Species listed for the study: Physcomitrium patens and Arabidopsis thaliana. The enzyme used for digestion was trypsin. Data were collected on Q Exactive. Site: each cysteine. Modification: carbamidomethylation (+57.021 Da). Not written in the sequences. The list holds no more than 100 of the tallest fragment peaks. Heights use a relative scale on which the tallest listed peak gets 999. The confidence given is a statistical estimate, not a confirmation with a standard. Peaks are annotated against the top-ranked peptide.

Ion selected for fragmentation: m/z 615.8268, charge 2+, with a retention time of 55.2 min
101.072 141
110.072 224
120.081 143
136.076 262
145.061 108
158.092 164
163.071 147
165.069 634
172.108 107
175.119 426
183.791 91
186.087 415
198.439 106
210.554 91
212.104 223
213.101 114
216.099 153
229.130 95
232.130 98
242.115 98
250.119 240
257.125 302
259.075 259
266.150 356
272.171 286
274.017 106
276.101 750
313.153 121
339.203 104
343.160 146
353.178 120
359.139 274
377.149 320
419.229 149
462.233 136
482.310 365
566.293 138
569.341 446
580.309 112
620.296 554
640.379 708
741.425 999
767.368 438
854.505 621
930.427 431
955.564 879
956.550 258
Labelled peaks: y7 (741.425) | y9 (955.564) | b2 (276.101) | y6 (640.379) | y8 (854.505) | y5 (569.341) | y1 (175.119) | y4 (482.310) | b3 (377.149) | y2 (272.171) | b3-H2O (359.139) | b2-NH3 (259.075) | b2-CH4SO (212.104) | y1-NH3 (158.092) | imm(Q) (101.072) | b3-CH4SO (313.153)
Best match: M[Oxidation]QTLTASPIPR
Posterior probability: 99%
Mods: oxidation on M1 | Backbone bonds with an ion: 8 of 10 | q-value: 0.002 | Protein: Galactose oxidase-like Early set domain-containing protein (LOC112290818, A9S6X9) | Position in protein: 369-379 | Order taken from the database: M1-Q2, P8-I9